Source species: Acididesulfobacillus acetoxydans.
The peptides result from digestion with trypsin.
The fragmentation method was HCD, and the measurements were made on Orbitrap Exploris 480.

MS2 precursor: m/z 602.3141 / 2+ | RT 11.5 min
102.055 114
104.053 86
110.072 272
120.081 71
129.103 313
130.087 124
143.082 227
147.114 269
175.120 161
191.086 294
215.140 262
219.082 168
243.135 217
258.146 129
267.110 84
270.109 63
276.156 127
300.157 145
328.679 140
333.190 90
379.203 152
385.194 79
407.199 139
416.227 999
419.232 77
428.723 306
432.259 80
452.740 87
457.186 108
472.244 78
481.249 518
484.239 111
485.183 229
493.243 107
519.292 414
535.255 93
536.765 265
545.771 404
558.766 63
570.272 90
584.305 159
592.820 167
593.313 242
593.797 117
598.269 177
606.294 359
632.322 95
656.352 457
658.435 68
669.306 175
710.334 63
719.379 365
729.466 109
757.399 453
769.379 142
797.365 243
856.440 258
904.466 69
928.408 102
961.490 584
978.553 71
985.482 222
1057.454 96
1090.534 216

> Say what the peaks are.
175.120	y1 +R
333.190	y3 +SA
432.259	y4 +V
519.292	y5 +S
656.352	y6 +H
328.679	y6^2
757.399	y7 +T
379.203	y7^2
904.466	y8 +F
452.740	y8^2
961.490	y9 +G
481.249	y9^2
1090.534	y10 +E
545.771	y10^2
243.135	b2 +IE
300.157	b3 +G
472.244	y9-18^2
536.765	y10-18^2
215.140	a2
593.313	precursor-18^2
593.797	precursor-17^2
258.146	VSA internal
102.055	imm E
110.072	imm H
120.081	imm F

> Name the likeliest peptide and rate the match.
IEGFTHSVSAR (99%)
Probably mixed in: SMEHLAQMEK [z=2] - y1 147.114, b2 219.082, y2 276.156, y3 407.199, b4 485.183, y4 535.255, b5 598.269, y5 606.294, b6 669.306, y6 719.379, b7 797.365, y7 856.440, b8 928.408, y8 985.482, b9 1057.454